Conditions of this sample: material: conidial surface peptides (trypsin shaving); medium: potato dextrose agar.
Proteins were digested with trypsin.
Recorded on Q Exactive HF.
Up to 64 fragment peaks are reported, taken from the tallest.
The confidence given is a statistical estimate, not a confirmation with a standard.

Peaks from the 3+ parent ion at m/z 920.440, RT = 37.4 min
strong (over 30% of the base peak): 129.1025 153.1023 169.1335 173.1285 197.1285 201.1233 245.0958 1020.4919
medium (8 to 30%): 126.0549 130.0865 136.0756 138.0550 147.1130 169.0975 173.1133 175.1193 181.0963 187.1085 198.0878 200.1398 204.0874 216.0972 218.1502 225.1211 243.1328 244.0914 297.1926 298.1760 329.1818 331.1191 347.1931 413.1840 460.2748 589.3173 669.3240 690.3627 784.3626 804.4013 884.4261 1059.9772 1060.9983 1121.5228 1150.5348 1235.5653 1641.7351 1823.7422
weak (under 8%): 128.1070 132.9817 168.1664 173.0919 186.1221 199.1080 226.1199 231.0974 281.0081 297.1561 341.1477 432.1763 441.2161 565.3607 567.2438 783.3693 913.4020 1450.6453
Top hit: TVPVPM(+15.99)PAKDQENTNTTDNTELEAK - confident, 99%
Modified residues: oxidation on M6
Chemical formula: C114H187N31O46S
Intensity explained: 42%
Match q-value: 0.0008
Observed mass: 2758.298 Da
Order not shown by the fragments: T1-V2, V4-M6, P7-E12, N13-T14, T17-D18
Assignments:
129.10 → y1-18
130.09 → y1-17
147.11 → y1
173.13 → a2
200.14 → y2-18
201.12 → b2
218.15 → y2
297.19 → internal-PAK
298.18 → b3
329.18 → y3-18
347.19 → y3
413.18 → internal-PM(+15.99)PA
441.22 → internal-PVPM(+15.99)
460.27 → y4
589.32 → y5
690.36 → y6
804.40 → y7
1020.49 → y9
1059.98 → y19^2
1121.52 → y10
1150.53 → b21^2
1235.57 → y11
1450.65 → y13